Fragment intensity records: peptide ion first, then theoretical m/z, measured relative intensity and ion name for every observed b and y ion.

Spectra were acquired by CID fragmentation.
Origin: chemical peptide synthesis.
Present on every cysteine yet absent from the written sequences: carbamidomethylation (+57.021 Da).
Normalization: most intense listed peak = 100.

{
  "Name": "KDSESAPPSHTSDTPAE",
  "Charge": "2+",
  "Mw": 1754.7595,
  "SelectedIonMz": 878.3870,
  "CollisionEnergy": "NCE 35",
  "moz": [244.13,316.15,331.16,417.20,429.19,450.21,460.20,472.70,518.74,521.23,532.22,547.24,569.26,605.27,612.78,618.27,619.26,670.29,715.33,720.30,720.82,756.83,769.34,804.86,812.38,814.34,857.36,899.41,944.40,1036.47,1041.45,1137.52,1138.50,1209.54,1224.55,1296.57,1339.58,1425.61,1440.62,1512.64,1537.68,1608.71,1627.67],
  "RelativeIntensity": [1,12,1,8,1,1,2,1,1,1,1,2,1,1,1,40,8,5,4,8,8,1,4,35,1,2,6,4,3,10,9,7,100,6,2,5,17,1,22,4,1,1,2],
  "label": ["b2","y3","b3","y4","y8++","b9++","b4","y9++","b10++","y10++","y5","b5","b11++","y12++","b12++","b6","y6","b13++","b7","y7","b14++","y15++","b15++","b16++","b8","y16++","y8","b9","y9","b10","y10","b11","y11","y12","b12","y13","b13","y14","b14","y15","b15","b16","y16"]
}

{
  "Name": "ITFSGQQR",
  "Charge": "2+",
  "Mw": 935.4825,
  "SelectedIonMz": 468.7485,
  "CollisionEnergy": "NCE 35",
  "moz": [175.12,215.14,244.63,288.15,303.18,361.68,362.21,412.21,431.24,449.24,488.26,506.26,575.29,634.32,722.36,762.38,823.41],
  "RelativeIntensity": [1,30,1,1,3,49,49,10,7,8,25,1,35,1,100,1,11],
  "label": ["y1","b2","y4++","y5++","y2","y6++","b3","y7++","y3","b4","y4","b5","y5","b6","y6","b7","y7"]
}

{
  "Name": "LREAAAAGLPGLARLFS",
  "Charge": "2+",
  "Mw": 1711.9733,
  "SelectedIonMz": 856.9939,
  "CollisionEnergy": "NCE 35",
  "moz": [253.12,270.19,366.20,370.71,399.24,427.25,430.75,470.27,475.77,487.30,504.29,522.30,541.31,551.32,560.83,593.34,596.35,612.35,622.36,674.40,683.38,706.42,722.40,730.94,740.40,763.45,800.45,804.47,860.50,950.54,973.58,1007.56,1030.60,1101.64,1120.65,1172.68,1191.68,1243.72,1314.75,1347.79,1443.80,1460.87,1607.94],
  "RelativeIntensity": [12,8,1,1,10,1,1,5,1,1,4,5,8,2,1,10,3,13,1,97,19,6,7,19,44,7,22,100,42,3,15,15,57,50,17,42,16,24,34,1,48,1,1],
  "label": ["y2","b2","y3","b8++","b3","b9++","y8++","b4","b10++","y9++","b11++","y4","b5","y11++","b12++","y5","b13++","b6","y13++","b14++","b7","y6","y15++","b15++","b8","y7","y16++","b16++","y8","b10","y9","b11","y10","y11","b12","y12","b13","y13","y14","b14","y15","b15","b16"]
}

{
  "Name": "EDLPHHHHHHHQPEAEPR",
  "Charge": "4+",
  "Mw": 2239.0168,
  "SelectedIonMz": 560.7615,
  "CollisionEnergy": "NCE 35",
  "moz": [175.12,201.11,236.63,243.78,245.08,272.17,301.15,321.83,349.68,358.16,365.17,367.51,380.84,401.21,413.20,413.71,433.70,455.21,458.89,472.21,472.25,482.24,502.23,504.57,514.90,547.25,550.26,550.77,590.26,592.27,595.94,601.29,613.94,619.29,628.30,639.29,656.96,665.99,687.82,689.31,698.35,704.33,707.82,729.33,771.85,824.88,826.41,866.39,884.89,920.41,941.94,963.46,1003.45,1100.52,1140.51,1277.57],
  "RelativeIntensity": [3,1,1,1,3,72,1,1,100,2,1,1,1,4,4,4,6,1,9,29,29,18,3,12,47,4,22,22,6,2,11,8,5,7,35,10,24,10,3,3,85,7,13,2,45,2,2,1,1,1,1,1,1,1,1,1],
  "label": ["y1","y3++","y4++","b6+++","b2","y2","y5++","y8+++","y6++","b3","b6++","y9+++","b9+++","y3","y10+++","y7++","b7++","b4","y11+++","b11+++","y4","y8++","b8++","y12+++","b12+++","b13+++","y13+++","y9++","b14+++","b5","y14+++","y5","b15+++","y10++","y15+++","b10++","b16+++","y16+++","y11++","b17+++","y6","y17+++","b11++","b6","b12++","y13++","y7","b7","b14++","b15++","y15++","y8","b8","y9","b9","b10"]
}

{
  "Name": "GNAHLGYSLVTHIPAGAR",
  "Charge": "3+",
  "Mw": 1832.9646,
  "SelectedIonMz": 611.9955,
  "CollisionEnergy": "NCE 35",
  "moz": [172.07,175.12,190.59,236.14,243.11,246.16,247.13,303.18,357.17,361.21,374.21,380.17,400.69,411.73,457.23,461.27,471.27,493.25,506.76,517.81,550.27,557.29,561.32,584.35,625.82,642.86,671.37,682.36,713.34,721.41,727.91,730.89,766.40,794.92,796.44,800.37,822.46,830.43,831.96,913.45,921.53,1012.52,1034.61,1113.57,1121.64,1250.63,1284.71],
  "RelativeIntensity": [1,1,1,1,1,1,1,1,1,6,2,7,1,7,2,5,100,19,3,1,6,6,9,21,38,4,50,65,2,13,35,2,2,5,17,3,14,6,5,5,3,7,1,5,1,1,1],
  "label": ["b2","y1","b4++","y5++","b3","y2","b5++","y3","b7++","y7++","y4","b4","b8++","y8++","b9++","y9++","y5","b5","b10++","y10++","b6","b11++","y11++","y6","b12++","y12++","y13++","b13++","b7","y7","y14++","b14++","b15++","b16++","y15++","b8","y8","b17++","y16++","b9","y9","b10","y10","b11","y11","b12","y12"]
}

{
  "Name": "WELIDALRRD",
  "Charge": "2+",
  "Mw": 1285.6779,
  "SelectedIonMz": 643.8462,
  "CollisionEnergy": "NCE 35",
  "moz": [290.15,315.69,316.13,373.20,429.21,446.25,486.29,499.28,542.30,550.81,559.33,577.33,630.37,657.32,728.36,745.40,841.45,858.48,971.56,997.55,1100.61,1153.65],
  "RelativeIntensity": [5,68,68,6,53,2,100,5,13,11,3,95,58,10,28,6,17,3,2,6,1,1],
  "label": ["y2","y5++","b2","y6++","b3","y3","y8++","b8++","b4","y9++","y4","b9++","y5","b5","b6","y6","b7","y7","y8","b8","y9","b9"]
}

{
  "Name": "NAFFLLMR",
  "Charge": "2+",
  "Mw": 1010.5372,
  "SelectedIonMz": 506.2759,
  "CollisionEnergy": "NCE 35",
  "moz": [175.12,186.09,266.67,306.16,333.16,340.20,413.74,419.24,449.25,480.22,532.33,593.31,679.40,706.39,826.46,837.43,897.50],
  "RelativeIntensity": [22,21,1,27,40,5,27,43,33,26,30,19,83,10,100,13,7],
  "label": ["y1","b2","y4++","y2","b3","y5++","y6++","y3","y7++","b4","y4","b5","y5","b6","y6","b7","y7"]
}

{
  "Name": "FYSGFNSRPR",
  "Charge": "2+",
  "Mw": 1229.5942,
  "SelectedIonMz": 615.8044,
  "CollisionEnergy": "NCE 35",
  "moz": [175.12,272.17,311.14,315.18,388.71,398.17,417.22,428.27,455.19,460.74,480.22,515.30,542.27,602.26,629.35,716.30,776.42,803.34,833.44,920.47,959.44,1056.49,1083.53],
  "RelativeIntensity": [4,65,36,3,11,14,22,9,10,91,3,21,57,12,19,6,10,4,27,56,100,15,4],
  "label": ["y1","y2","b2","y5++","y6++","b3","y7++","y3","b4","y8++","b8++","y4","y9++","b5","y5","b6","y6","b7","y7","y8","b8","b9","y9"]
}

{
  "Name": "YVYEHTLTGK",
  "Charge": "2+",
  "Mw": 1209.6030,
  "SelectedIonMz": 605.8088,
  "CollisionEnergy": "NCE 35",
  "moz": [204.13,260.16,263.14,305.18,328.69,393.21,418.27,426.20,453.72,474.74,519.31,524.28,532.76,555.24,656.37,692.30,785.42,793.35,906.44,948.48,1007.48,1047.55,1064.50],
  "RelativeIntensity": [6,4,22,9,6,2,8,6,5,86,11,21,6,10,33,7,28,4,6,100,4,4,22],
  "label": ["y2","y5++","b2","y3","y6++","y7++","y4","b3","b7++","y8++","y5","y9++","b9++","b4","y6","b5","y7","b6","b7","y8","b8","y9","b9"]
}

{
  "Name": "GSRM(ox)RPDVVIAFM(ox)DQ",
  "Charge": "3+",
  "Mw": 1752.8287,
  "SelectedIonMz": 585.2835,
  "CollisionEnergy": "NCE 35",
  "moz": [262.10,301.16,351.18,409.14,448.20,458.23,507.76,556.21,564.30,599.82,604.30,627.24,673.36,701.35,727.34,740.33,746.87,804.39,805.39,816.38,839.40,848.91,938.47,1053.49],
  "RelativeIntensity": [6,1,1,5,1,2,12,5,58,25,2,5,35,1,2,5,100,53,20,1,1,1,1,1],
  "label": ["y2","b3","b6++","y3","b4","b8++","b9++","y4","b10++","b11++","b5","y5","b12++","b6","y12++","y6","b13++","b14++","y13++","b7","y7","y14++","y8","y9"]
}

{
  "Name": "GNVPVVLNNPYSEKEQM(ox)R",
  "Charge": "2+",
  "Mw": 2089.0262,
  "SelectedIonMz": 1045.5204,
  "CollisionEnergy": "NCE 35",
  "moz": [322.15,368.19,450.21,467.26,566.33,579.26,592.27,649.30,679.41,706.32,707.35,756.40,762.86,793.46,812.39,820.92,836.39,861.93,907.50,923.43,958.46,959.99,1017.01,1086.49,1167.62,1183.54,1254.65,1297.58,1383.69,1411.63,1511.79,1524.71,1623.78,1640.83,1722.85,1768.89,1819.90,1915.92],
  "RelativeIntensity": [2,5,25,10,18,17,3,4,23,6,25,1,21,10,57,1,15,6,20,25,2,33,3,5,10,100,4,45,8,55,9,53,21,12,5,4,11,3],
  "label": ["y2","b4","y3","b5","b6","y4","y9++","y10++","b7","y11++","y5","b14++","y12++","b8","y13++","b15++","y6","y14++","b9","y7","b17++","y16++","y17++","y8","b11","y9","b12","y10","b13","y11","b14","y12","y13","b15","y14","b16","y15","b17"]
}